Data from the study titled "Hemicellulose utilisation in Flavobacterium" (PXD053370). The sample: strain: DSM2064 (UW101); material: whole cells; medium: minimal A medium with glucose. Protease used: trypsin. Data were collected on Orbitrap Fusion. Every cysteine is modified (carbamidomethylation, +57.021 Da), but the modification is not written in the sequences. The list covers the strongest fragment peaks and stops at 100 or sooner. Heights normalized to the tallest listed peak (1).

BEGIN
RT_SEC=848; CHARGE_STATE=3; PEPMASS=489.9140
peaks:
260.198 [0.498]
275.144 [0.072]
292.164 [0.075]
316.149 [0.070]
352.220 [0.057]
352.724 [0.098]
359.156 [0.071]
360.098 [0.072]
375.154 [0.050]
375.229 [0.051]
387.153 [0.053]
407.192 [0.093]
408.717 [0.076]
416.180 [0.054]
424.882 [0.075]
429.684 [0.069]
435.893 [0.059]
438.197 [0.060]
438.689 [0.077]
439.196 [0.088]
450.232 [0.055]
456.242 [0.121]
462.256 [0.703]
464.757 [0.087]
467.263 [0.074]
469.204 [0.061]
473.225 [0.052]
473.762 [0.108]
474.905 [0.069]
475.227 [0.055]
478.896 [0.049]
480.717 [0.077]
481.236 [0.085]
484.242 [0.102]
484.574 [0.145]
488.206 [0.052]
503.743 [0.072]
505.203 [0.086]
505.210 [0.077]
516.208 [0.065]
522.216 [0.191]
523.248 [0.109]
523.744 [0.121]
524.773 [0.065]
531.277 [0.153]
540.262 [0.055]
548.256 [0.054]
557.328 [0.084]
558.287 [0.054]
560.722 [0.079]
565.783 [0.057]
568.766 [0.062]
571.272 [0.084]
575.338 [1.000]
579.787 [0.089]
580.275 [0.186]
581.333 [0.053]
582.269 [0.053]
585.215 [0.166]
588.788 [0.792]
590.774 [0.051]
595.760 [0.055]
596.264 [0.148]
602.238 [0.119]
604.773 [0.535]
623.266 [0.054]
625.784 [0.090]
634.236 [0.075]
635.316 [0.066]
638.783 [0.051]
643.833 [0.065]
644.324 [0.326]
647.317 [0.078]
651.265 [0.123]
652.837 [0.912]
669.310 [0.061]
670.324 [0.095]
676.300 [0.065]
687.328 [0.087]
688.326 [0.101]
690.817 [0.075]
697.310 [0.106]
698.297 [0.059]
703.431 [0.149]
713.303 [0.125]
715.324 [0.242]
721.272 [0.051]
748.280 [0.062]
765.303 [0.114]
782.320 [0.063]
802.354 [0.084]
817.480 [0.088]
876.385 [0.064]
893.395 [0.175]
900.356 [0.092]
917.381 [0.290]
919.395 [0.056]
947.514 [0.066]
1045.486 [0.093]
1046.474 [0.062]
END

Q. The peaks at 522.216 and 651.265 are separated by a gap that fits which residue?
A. The two peaks differ by 129.049; this matches glutamate (E), residue mass 129.043.

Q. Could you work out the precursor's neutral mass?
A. With 1.00728 as the proton mass, (m/z − 1.00728) × 3 = 1466.720 Da.

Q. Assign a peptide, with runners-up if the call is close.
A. YKDDENKISDLK
Probability: 99%
Not ruled out: n/a

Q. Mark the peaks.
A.
y2	260.198
b2	292.164
int. ISD	316.149
y6^2	352.220
int. KDD	359.156
b3	407.192
b7-H2O^2	438.197
b7-NH3^2	438.689
y4	462.256
y8-H2O^2	464.757
y8^2	473.762
p-NH3^3	484.242
p-NH3^3 iso1	484.574
b8^2	503.743
b4	522.216
y9^2	531.277
y5-H2O	557.328
y5	575.338
y10-H2O^2	579.787
y10-NH3^2	580.275
y10^2	588.788
b10-H2O^2	595.760
b10-NH3^2	596.264
b10^2	604.773
a5	623.266
b5-NH3	634.236
y11-H2O^2	643.833
y11-NH3^2	644.324
b5	651.265
y11^2	652.837
y6	703.431
b6-NH3	748.280
b6	765.303
y7	817.480
b7	893.395

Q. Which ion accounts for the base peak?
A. The signal at m/z 575.338 is annotated y5: the last 5 residues (ISDLK), charge 1+.

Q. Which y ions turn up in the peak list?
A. y2, y4, y5, y6, y7, y8, y9, y10 and y11.

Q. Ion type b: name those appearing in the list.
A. b2, b3, b4, b5, b6, b7, b8 and b10.

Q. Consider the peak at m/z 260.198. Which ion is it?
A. m/z 260.198 represents y2, namely the last 2 residues (LK), charge 1+.